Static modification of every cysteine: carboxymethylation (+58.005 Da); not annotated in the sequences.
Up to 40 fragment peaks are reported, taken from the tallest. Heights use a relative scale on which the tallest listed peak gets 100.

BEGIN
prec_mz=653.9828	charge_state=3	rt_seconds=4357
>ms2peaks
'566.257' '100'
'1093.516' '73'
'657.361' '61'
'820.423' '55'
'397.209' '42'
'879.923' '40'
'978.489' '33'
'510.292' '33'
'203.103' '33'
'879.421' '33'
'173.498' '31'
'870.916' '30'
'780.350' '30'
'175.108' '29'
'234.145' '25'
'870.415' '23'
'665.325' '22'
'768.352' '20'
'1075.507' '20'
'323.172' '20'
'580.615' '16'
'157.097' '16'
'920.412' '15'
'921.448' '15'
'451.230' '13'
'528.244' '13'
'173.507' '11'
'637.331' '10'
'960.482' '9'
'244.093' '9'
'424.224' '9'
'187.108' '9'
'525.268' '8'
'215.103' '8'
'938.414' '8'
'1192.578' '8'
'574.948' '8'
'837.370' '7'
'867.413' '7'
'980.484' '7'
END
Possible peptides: {"TTPPQQDVDGTYFLYSK": "99%"}
Modifications: none | Formula: C89H130N20O30 | Calculated mass: 1958.9262 Da | Precursor error: +0.2 ppm | Backbone bonds with an ion: 10 of 16 | Neutral mass: 1958.927 Da | Residues whose order the peaks leave open: Q6-D7, G10-T11, L14-Y15, S16-K17
Fragment annotation: {"int(PPQQD)": 566.257, "y9": 1093.516, "y5": 657.361, "y6": 820.423, "b4": 397.209, "y15(2+) 13C": 879.923, "y8": 978.489, "y4": 510.292, "b2": 203.103, "y15(2+)": 879.421, "y15-NH3(2+)": 870.916, "a2": 175.108, "y2": 234.145, "y15-H2O(2+)": 870.415, "int(PPQQDV)": 665.325, "b7": 768.352, "y9-H2O": 1075.507, "int(PPQ)": 323.172, "int(PPQQ)": 451.230, "y8-H2O": 960.482, "int(QD)": 244.093, "int(YFL)": 424.224, "int(DV-CO)": 187.108, "b5": 525.268, "int(DV)": 215.103, "y10": 1192.578, "b8": 867.413}

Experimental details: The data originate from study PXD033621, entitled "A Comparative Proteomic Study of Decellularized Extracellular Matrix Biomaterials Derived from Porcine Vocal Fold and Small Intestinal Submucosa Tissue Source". The specimen is from Sus scrofa. Sample details: material: vocal fold; treatment: native (not decellularized). Peptides were generated by digestion with trypsin. Instrument: Orbitrap Fusion.